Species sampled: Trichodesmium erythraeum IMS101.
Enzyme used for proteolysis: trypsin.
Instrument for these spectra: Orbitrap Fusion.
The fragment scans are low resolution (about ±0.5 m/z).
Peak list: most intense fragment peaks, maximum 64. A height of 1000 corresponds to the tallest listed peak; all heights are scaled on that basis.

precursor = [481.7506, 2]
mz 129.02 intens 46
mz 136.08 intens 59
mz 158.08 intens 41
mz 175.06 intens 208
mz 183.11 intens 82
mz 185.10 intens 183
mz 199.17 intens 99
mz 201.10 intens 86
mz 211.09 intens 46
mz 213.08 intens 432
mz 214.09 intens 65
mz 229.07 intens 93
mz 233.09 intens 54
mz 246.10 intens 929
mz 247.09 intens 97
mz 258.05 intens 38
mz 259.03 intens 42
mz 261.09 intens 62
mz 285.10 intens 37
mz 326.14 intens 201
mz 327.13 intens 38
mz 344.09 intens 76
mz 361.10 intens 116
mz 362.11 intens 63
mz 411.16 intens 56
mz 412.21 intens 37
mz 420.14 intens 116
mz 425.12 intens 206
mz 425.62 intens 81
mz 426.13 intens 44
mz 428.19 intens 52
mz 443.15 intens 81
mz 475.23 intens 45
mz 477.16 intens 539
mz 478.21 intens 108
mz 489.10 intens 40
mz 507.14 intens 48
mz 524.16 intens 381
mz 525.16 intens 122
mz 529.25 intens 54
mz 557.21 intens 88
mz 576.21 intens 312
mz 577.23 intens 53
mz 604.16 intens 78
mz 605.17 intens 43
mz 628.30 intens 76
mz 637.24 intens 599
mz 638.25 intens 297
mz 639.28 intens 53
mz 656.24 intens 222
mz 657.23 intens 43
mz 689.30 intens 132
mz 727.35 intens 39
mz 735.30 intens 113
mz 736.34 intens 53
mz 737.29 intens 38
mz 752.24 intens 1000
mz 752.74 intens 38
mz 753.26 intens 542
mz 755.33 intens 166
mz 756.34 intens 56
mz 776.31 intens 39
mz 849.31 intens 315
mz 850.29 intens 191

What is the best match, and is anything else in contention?
1. LPDIYDAR - 99%

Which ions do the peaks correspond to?
| m/z | ion |
|---|---|
| 175.06 | y1 |
| 246.10 | y2 |
| 361.10 | y3 |
| 524.16 | y4 |
| 637.24 | y5 |
| 752.24 | y6 |
| 849.31 | y7 |
| 425.12 | y7²⁺ |
| 211.09 | b2 |
| 326.14 | b3 |
| 158.08 | y1-NH3 |
| 229.07 | y2-NH3 |
| 344.09 | y3-NH3 |
| 507.14 | y4-NH3 |
| 735.30 | y6-NH3 |
| 183.11 | a2 |
| 411.16 | a4 |
| 689.30 | a6 |
| 136.08 | imm. Y |
| 525.16 | y4+i |
| 638.25 | y5+i |
| 736.34 | y6-NH3+i |
| 850.29 | y7+i |